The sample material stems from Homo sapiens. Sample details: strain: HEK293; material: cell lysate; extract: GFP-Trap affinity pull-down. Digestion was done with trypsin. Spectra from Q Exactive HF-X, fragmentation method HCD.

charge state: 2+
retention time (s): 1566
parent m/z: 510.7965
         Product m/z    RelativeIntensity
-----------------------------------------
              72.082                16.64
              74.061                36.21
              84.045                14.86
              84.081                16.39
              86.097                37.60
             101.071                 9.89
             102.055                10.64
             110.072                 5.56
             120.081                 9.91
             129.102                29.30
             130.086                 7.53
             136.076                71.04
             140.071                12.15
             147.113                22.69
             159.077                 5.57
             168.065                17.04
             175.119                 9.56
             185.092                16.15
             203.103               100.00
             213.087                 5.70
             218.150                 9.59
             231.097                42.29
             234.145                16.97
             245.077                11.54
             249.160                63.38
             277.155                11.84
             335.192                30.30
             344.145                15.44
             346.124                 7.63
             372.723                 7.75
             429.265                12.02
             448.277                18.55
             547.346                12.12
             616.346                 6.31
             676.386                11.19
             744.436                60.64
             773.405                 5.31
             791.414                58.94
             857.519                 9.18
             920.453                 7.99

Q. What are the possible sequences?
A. YLGALREAK, firm

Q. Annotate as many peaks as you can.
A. imm E-H2O at 84.045, imm K-NH3 at 84.081, imm L/I at 86.097, imm E at 102.055, y1-H2O at 129.102, y1-NH3 at 130.086, imm Y at 136.076, y1 at 147.113, y2 at 218.150, a2 at 249.160, b2 at 277.155, y7 2+ at 372.723, y8 2+ at 429.265, y7 at 744.436, y8 at 857.519
Probably co-isolated: TEDEVLTSK (2+, m/z 511.26): b2 at 231.097, y2 at 234.145, y3 at 335.192, b3 at 346.124, y4 at 448.277, y5 at 547.346, y6 at 676.386, y7 at 791.414, y8 at 920.453